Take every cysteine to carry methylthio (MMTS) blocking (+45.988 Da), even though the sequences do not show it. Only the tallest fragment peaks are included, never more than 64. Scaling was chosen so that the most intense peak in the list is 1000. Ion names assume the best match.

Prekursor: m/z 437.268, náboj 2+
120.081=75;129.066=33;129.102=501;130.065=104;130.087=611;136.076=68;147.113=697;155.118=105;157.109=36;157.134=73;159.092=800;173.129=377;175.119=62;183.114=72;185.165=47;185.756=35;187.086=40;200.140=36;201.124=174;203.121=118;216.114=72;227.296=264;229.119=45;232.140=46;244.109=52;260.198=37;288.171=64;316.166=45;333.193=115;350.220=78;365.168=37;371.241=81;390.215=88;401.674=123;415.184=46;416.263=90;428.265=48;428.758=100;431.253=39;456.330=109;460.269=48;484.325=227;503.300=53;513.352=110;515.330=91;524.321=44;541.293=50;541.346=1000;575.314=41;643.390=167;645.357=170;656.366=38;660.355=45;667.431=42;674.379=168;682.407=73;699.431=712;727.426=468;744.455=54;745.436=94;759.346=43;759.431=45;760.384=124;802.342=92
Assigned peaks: 147.11 y1 +K, 333.19 y2 +W, 390.22 y3 +G, 503.30 y4 +L, 371.24 b3 +RTL, 484.33 b4 +L, 541.35 b5 +G, 727.43 b6 +W, 129.10 y1-H2O, 130.09 y1-NH3, 316.17 y2-NH3, 524.32 b5-NH3, 456.33 a4, 513.35 a5, 699.43 a6, 428.27 parent-H2O++, 428.76 parent-NH3++, 216.11 internal GW-CO, 244.11 internal GW, 159.09 immonium W
Hits:
#1 RTLLGWK (confidence 90%)
Modifications: none | Chemical formula: C41H68N12O9 | Calculated mass: 872.5232 Da | Intensity explained: 62% | Residues the ladder does not order: R1-L3

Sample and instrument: The sample is from Arabidopsis thaliana. The sample: strain: Col-0; material: seedlings, 7-day-old; extract: streptavidin pull-down of biotinylated proteins, on-bead trypsin digest. Protease: trypsin. The peptide ions were fragmented by HCD; the mass spectrometer was Orbitrap Exploris 480.